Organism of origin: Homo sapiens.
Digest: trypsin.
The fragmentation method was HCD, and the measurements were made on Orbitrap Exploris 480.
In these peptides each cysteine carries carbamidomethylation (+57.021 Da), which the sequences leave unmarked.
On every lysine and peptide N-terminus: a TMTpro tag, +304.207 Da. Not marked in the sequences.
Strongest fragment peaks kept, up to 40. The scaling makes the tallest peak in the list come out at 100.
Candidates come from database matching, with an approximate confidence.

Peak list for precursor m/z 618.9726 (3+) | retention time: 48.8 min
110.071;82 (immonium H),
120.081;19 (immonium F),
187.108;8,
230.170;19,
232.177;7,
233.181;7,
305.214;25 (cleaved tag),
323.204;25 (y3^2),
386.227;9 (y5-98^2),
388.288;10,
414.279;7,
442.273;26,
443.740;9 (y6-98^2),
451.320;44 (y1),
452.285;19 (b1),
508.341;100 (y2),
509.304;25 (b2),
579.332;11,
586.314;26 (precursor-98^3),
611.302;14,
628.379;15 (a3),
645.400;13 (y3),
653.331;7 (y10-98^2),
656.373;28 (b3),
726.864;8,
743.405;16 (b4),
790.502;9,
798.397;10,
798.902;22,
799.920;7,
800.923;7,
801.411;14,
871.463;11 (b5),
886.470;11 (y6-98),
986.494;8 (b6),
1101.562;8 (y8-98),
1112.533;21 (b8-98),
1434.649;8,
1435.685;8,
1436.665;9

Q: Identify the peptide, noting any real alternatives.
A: FGFSQDS[Phospho]GHGK 99%

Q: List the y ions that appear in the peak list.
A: y1, y2 and y3.

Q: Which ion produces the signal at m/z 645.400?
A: m/z 645.400 is due to y3, that is, the last 3 residues (HGK), charge 1+.